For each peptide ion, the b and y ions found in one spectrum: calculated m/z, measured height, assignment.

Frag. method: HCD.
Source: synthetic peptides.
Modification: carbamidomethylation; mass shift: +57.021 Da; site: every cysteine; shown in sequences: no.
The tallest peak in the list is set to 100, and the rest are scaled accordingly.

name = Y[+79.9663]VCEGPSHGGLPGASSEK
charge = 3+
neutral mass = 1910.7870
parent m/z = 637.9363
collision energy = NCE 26
|| ProductMz || I [%] || Annotation ||
|| 147.113 || 1 || y1 ||
|| 338.169 || 19 || y7++ ||
|| 343.105 || 11 || b2 ||
|| 503.136 || 11 || b3 ||
|| 520.262 || 3 || y11++ ||
|| 562.697 || 1 || b10++ ||
|| 563.778 || 1 || y12++ ||
|| 578.278 || 3 || y6 ||
|| 612.304 || 10 || y13++ ||
|| 619.239 || 2 || b11++ ||
|| 632.179 || 2 || b4 ||
|| 640.815 || 48 || y14++ ||
|| 675.331 || 20 || y7 ||
|| 689.200 || 2 || b5 ||
|| 705.336 || 31 || y15++ ||
|| 785.352 || 100 || y16++ ||
|| 834.886 || 4 || y17++ ||
|| 845.436 || 1 || y9 ||
|| 902.458 || 4 || y10 ||
|| 1124.387 || 3 || b10 ||
|| 1237.471 || 7 || b11 ||
END

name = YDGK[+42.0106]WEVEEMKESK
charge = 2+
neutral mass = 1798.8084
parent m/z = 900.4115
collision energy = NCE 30
|| ProductMz || I [%] || Annotation ||
|| 147.113 || 10 || y1 ||
|| 234.145 || 31 || y2 ||
|| 279.098 || 17 || b2 ||
|| 363.187 || 16 || y3 ||
|| 491.282 || 27 || y4 ||
|| 506.225 || 40 || b4 ||
|| 622.323 || 21 || y5 ||
|| 647.803 || 10 || y10++ ||
|| 692.304 || 15 || b5 ||
|| 732.856 || 15 || y11++ ||
|| 751.365 || 23 || y6 ||
|| 761.366 || 42 || y12++ ||
|| 818.880 || 22 || y13++ ||
|| 821.346 || 17 || b6 ||
|| 880.408 || 48 || y7 ||
|| 920.415 || 8 || b7 ||
|| 979.477 || 56 || y8 ||
|| 1049.457 || 3 || b8 ||
|| 1108.519 || 79 || y9 ||
|| 1294.598 || 100 || y10 ||
|| 1464.704 || 3 || y11 ||
|| 1521.725 || 7 || y12 ||
|| 1566.678 || 4 || b12 ||
END

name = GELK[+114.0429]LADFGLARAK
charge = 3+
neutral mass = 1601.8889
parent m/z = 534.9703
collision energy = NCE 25
|| ProductMz || I [%] || Annotation ||
|| 147.113 || 2 || y1 ||
|| 187.071 || 30 || b2 ||
|| 223.148 || 2 || y4++ ||
|| 279.690 || 4 || y5++ ||
|| 300.155 || 10 || b3 ||
|| 308.200 || 10 || y6++ ||
|| 363.711 || 1 || b6++ ||
|| 374.251 || 3 || y3 ||
|| 381.735 || 48 || y7++ ||
|| 421.224 || 3 || b7++ ||
|| 439.248 || 14 || y8++ ||
|| 445.288 || 20 || y4 ||
|| 474.767 || 24 || y9++ ||
|| 494.759 || 2 || b8++ ||
|| 531.309 || 60 || y10++ ||
|| 542.293 || 19 || b4 ||
|| 558.372 || 10 || y5 ||
|| 615.394 || 31 || y6 ||
|| 652.378 || 71 || y11++ ||
|| 655.377 || 15 || b5 ||
|| 708.920 || 100 || y12++ ||
|| 726.414 || 5 || b6 ||
|| 762.462 || 11 || y7 ||
|| 773.441 || 2 || y13++ ||
|| 841.441 || 18 || b7 ||
|| 877.489 || 7 || y8 ||
|| 948.526 || 3 || y9 ||
|| 988.510 || 3 || b8 ||
|| 1045.531 || 8 || b9 ||
|| 1061.610 || 2 || y10 ||
END

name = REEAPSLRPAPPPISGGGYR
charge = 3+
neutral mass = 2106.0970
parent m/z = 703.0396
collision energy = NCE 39
|| ProductMz || I [%] || Annotation ||
|| 175.119 || 100 || y1 ||
|| 415.194 || 12 || b3 ||
|| 452.238 || 51 || y9++ ||
|| 470.254 || 46 || b8++ ||
|| 486.231 || 34 || b4 ||
|| 500.764 || 22 || y10++ ||
|| 554.299 || 76 || b10++ ||
|| 596.279 || 24 || y6 ||
|| 670.315 || 39 || b6 ||
|| 756.420 || 20 || b14++ ||
|| 783.400 || 22 || b7 ||
|| 806.416 || 49 || y8 ||
|| 811.444 || 22 || y16++ ||
|| 846.963 || 22 || y17++ ||
|| 856.958 || 10 || b17++ ||
|| 885.468 || 27 || b18++ ||
|| 903.468 || 56 || y9 ||
|| 911.484 || 29 || y18++ ||
|| 967.000 || 10 || b19++ ||
|| 976.005 || 41 || y19++ ||
|| 1000.521 || 83 || y10 ||
|| 1168.611 || 95 || y12 ||
END

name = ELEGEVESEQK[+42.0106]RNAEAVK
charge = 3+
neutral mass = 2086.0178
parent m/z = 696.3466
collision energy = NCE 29
|| ProductMz || I [%] || Annotation ||
|| 147.113 || 14 || y1 ||
|| 243.134 || 14 || b2 ||
|| 317.218 || 9 || y3 ||
|| 543.307 || 4 || y9++ ||
|| 607.828 || 4 || y10++ ||
|| 651.344 || 36 || y11++ ||
|| 715.865 || 79 || y12++ ||
|| 765.400 || 81 || y13++ ||
|| 829.921 || 19 || y14++ ||
|| 858.432 || 100 || y15++ ||
|| 922.953 || 89 || y16++ ||
END

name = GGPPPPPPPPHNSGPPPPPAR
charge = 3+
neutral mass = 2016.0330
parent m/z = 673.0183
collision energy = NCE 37
|| ProductMz || I [%] || Annotation ||
|| 175.119 || 6 || y1 ||
|| 212.103 || 36 || b3 ||
|| 269.161 || 4 || y5++ ||
|| 309.156 || 17 || b4 ||
|| 317.687 || 5 || y6++ ||
|| 366.214 || 11 || y7++ ||
|| 406.208 || 8 || b5 ||
|| 440.262 || 5 || y4 ||
|| 503.261 || 1 || b6 ||
|| 514.769 || 3 || b11++ ||
|| 537.314 || 15 || y5 ||
|| 563.791 || 12 || y11++ ||
|| 612.318 || 16 || y12++ ||
|| 634.367 || 24 || y6 ||
|| 660.844 || 89 || y13++ ||
|| 709.370 || 100 || y14++ ||
|| 731.420 || 21 || y7 ||
|| 757.897 || 95 || y15++ ||
|| 788.441 || 18 || y8 ||
|| 806.423 || 37 || y16++ ||
|| 854.950 || 13 || y17++ ||
|| 875.473 || 23 || y9 ||
|| 989.516 || 18 || y10 ||
|| 1126.575 || 5 || y11 ||
|| 1223.628 || 15 || y12 ||
|| 1320.681 || 19 || y13 ||
|| 1417.734 || 18 || y14 ||
|| 1514.786 || 12 || y15 ||
|| 1611.839 || 3 || y16 ||
END